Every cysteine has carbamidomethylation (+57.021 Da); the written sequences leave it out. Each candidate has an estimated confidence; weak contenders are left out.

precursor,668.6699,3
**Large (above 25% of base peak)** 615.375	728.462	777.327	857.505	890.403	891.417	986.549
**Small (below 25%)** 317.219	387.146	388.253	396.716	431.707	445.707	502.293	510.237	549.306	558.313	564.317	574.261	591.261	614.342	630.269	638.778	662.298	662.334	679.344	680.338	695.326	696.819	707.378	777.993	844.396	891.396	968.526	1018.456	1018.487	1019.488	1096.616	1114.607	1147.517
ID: RAS[Phospho]PVADIQEEILNAAVK
Confidence: very strong, 99%
Modifications: phosphorylation on S3; Monoisotopic mass: 2003.0089 Da; Mass error: -10.5 ppm; Bonds covered: 11 of 17; Organism: Homo sapiens; Measured neutral mass: 2002.988 Da; Residues whose order the peaks leave open: R1-V5, A16-K18
What each peak is: 317.22 y3 +AVK, 388.25 y4 +A, 502.29 y5 +N, 615.38 y6 +L, 728.46 y7 +I, 857.51 y8 +E, 986.55 y9 +E, 1114.61 y10 +Q, 614.34 y11++ +I, 707.38 y13++ +AD, 591.26 b5, 662.30 b6 +A, 777.33 b7 +D, 890.40 b8 +I, 445.71 b8++, 1018.49 b9 +Q, 1147.52 b10 +E, 574.26 b10++, 638.78 b11++ +E, 695.33 b12++ +I, 844.40 b15++ +LNA, 968.53 y9-H2O, 1096.62 y10-H2O, 564.32 b6-H3PO4, 679.34 b7-H3PO4, 396.72 b8-H3PO4++, 630.27 b11-NH3++, 387.15 internal QEE

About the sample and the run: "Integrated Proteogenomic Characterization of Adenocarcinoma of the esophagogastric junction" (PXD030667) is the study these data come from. The sample was taken from Homo sapiens. Proteins were digested with trypsin. Note that the instrument was autoflex.